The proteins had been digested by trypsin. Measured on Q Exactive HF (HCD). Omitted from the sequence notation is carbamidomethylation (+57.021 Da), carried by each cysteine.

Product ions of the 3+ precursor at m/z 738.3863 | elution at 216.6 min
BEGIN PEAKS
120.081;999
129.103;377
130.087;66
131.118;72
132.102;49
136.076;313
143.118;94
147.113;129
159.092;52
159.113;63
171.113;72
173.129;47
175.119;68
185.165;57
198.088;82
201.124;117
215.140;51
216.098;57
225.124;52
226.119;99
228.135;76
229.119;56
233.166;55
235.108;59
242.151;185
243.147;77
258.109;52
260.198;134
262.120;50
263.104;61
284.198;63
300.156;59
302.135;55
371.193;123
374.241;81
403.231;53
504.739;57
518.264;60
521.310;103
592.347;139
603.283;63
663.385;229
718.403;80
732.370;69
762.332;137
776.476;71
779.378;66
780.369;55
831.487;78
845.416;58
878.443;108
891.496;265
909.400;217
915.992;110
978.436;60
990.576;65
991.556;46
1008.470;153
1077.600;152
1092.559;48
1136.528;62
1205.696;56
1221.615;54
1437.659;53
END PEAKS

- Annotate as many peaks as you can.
  120.081 is immonium F; 132.102 is y1; 198.088 is internal-QS-H2O; 201.124 is internal-DI-CO; 216.098 is internal-QS; 225.124 is b2-NH3; 228.135 is internal-VQ; 229.119 is internal-DI; 235.108 is internal-DF-CO; 242.151 is b2; 243.147 is internal-NK; 258.109 is internal-QE; 260.198 is y2; 262.120 is internal-FN; 263.104 is internal-DF; 300.156 is internal-DIA; 302.135 is internal-SVD; 371.193 is b3; 374.241 is y3; 518.264 is b4; 521.310 is y4; 592.347 is y5; 663.385 is y6; 732.370 is precursor-H2O^3; 762.332 is b6; 776.476 is y7; 891.496 is y8; 909.400 is b7; 1008.470 is b8; 1077.600 is y10; 1136.528 is b9; 1437.659 is b12

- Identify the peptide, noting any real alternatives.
  IQEFEDFVQSVDIAAFNKI
Probability correct: 99%

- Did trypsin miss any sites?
  After K18; 1 in total.